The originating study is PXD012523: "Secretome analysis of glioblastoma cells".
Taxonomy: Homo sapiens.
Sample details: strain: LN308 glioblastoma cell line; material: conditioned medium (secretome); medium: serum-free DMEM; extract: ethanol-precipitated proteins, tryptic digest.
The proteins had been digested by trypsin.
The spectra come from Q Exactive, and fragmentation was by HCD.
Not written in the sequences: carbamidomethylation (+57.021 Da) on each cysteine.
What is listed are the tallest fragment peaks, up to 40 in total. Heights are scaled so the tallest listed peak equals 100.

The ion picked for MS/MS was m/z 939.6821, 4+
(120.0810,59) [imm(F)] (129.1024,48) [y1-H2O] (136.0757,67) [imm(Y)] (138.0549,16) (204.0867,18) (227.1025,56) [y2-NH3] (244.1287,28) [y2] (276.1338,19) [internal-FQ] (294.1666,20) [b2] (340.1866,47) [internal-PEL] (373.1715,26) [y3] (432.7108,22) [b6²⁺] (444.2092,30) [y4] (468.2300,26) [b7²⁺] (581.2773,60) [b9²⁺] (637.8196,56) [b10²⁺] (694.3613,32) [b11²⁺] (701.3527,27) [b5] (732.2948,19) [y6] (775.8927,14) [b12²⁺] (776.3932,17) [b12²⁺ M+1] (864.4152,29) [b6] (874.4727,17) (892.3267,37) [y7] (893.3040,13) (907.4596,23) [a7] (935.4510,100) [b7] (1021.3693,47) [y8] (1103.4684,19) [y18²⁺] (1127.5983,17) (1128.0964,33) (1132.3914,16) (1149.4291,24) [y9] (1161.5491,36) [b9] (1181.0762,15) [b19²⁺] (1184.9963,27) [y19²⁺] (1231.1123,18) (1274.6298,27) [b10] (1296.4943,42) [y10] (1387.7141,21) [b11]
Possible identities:
1) RHPYFYAPELLYYANKYNGVFQECCQAED(-18.01)K | 0.85
Mods: dehydration on D29
Chemical formula: C172H239N43O49S2
Error: +0.5 ppm
Explained intensity: 88%
Bonds covered: 17 of 29
Protein: Albumin (ALB, P02769)
Measured neutral mass: 3754.699 Da